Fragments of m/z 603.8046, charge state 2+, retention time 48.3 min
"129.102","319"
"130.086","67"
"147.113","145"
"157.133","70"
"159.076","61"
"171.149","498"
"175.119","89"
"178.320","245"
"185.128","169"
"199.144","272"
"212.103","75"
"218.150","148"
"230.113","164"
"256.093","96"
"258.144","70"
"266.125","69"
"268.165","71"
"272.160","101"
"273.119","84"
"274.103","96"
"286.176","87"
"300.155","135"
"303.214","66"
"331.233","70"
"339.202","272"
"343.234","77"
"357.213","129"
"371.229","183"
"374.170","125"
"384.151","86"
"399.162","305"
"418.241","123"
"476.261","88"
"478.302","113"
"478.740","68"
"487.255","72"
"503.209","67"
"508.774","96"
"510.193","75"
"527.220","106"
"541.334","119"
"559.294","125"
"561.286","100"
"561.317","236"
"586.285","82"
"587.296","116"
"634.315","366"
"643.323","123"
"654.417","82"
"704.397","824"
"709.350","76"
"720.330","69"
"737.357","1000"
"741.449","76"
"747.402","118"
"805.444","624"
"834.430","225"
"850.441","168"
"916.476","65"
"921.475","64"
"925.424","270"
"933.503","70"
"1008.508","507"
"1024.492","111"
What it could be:
1) GDTQTPEFLAK (prob. 0.99)
Formula: C53H83N13O19; Monoisotopic mass: 1205.5928 Da; Bond coverage: 7 of 10; Precursor neutral mass: 1205.595 Da
Ions assigned: 704.397 is y6, 805.444 is y7, 129.102 is y1-H2O, 218.150 is y2, 147.113 is y1, 374.170 is PEF internal, 478.302 is y4, 274.103 is b3, 508.774 is y9-H2O^2, 256.093 is b3-H2O, 384.151 is b4-H2O, 487.255 is PEFL internal, 331.233 is y3, 933.503 is y8, 503.209 is b5, 130.086 is y1-NH3, 916.476 is y8-NH3

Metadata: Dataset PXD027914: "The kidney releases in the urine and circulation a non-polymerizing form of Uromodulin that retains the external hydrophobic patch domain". Experimental condition: organism: Homo sapiens; method: Orbitrap Fusion Lumos, trypsin digest, EThcD. Protease for the digest: trypsin. The fragments were produced by HCD.